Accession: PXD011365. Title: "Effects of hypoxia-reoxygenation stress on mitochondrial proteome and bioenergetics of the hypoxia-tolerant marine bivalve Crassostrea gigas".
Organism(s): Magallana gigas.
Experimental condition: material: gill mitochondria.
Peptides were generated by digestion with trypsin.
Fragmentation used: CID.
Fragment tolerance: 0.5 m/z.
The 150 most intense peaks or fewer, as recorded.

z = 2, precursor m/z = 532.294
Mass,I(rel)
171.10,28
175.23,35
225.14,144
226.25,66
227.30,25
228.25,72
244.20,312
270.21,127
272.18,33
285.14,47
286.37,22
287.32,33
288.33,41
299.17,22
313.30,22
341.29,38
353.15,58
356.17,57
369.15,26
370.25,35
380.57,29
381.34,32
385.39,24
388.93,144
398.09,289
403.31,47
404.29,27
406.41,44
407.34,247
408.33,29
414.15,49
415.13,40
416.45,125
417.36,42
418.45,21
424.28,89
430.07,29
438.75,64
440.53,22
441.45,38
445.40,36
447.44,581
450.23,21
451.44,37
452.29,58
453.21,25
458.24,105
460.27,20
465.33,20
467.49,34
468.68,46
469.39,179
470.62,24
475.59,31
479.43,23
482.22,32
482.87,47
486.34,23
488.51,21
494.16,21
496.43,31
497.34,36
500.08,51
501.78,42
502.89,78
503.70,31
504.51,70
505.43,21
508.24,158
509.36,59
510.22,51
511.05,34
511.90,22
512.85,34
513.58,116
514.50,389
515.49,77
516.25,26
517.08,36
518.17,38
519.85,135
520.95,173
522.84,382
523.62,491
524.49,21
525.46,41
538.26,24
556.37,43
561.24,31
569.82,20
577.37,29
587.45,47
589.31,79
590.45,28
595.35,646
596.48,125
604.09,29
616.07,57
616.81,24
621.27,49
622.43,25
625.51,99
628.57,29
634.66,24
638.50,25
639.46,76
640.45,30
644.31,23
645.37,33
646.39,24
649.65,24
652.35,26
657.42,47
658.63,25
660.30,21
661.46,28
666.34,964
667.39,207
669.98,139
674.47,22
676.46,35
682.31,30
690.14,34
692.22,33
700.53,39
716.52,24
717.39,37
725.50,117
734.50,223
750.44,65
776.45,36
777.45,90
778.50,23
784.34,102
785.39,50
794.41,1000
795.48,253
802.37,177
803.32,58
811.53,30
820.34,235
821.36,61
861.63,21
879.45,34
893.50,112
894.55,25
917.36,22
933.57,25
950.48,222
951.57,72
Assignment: LGVQASTYPK
P(correct): 99%
Formula: C48H78N12O15
Monoisotopic mass: 1062.5710 Da
Cleavages seen: 8 of 9
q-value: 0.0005
Precursor neutral mass: 1062.573 Da
Interpreted peaks:
171.10: b2
244.20: y2
270.21: b3
370.25: a4
407.34: y3
408.33: y3 isotope
447.44: y8^2+
452.29: b5-NH3
469.39: b5
508.24: y4
509.36: y4 isotope
523.62: prec-H2O^2+
538.26: b6-H2O
556.37: b6
595.35: y5
596.48: y5 isotope
657.42: b7
666.34: y6
667.39: y6 isotope
776.45: y7-H2O
777.45: y7-NH3
778.50: y7-NH3 isotope
794.41: y7
795.48: y7 isotope
802.37: b8-H2O
820.34: b8
821.36: b8 isotope
893.50: y8
894.55: y8 isotope
950.48: y9
951.57: y9 isotope